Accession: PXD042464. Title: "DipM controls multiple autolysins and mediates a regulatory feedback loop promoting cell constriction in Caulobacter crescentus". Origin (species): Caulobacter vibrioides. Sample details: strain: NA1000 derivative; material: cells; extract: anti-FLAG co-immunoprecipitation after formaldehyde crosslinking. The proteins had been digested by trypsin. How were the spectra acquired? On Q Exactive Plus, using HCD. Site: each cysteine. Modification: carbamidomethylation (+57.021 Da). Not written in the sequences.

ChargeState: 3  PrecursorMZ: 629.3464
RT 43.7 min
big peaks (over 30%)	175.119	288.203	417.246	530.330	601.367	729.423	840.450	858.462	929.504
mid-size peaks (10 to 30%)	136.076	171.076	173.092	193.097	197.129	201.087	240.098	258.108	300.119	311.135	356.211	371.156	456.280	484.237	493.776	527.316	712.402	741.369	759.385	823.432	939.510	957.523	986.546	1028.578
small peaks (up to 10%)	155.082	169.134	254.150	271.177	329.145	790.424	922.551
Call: ESTALKEVVAEQALEIR
Estimated confidence: confident
PTMs: none
Formula: C81H140N22O29
Share of listed intensity explained: 82%
Cleavages seen: 9 of 16
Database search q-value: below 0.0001
Protein: Transposase (CCNA_00661, A0A0H3C6B3)
Organism: Caulobacter vibrioides
Neutral mass: 1885.017 Da
Order not fixed by the main ion series: E1-E7, A10-E11
Fragment annotation: y1 175.119 | y2 288.203 | y3 417.246 | y4 530.330 | y5 601.367 | y6 729.423 | y8 929.504 | b7 759.385 | b8 858.462 | b9 957.523 | y2-NH3 271.177 | y6-NH3 712.402 | y6-H2O++ 356.211 | b3-H2O 300.119 | b4-H2O 371.156 | b5-H2O 484.237 | b8-H2O 840.450 | b9-H2O 939.510 | internal TA-H2O 155.082 | internal TA 173.092 | internal AE 201.087 | internal EQ-H2O 240.098 | internal EQ 258.108 | internal AEQ-H2O 311.135 | internal AEQ 329.145 | internal KEVV 456.280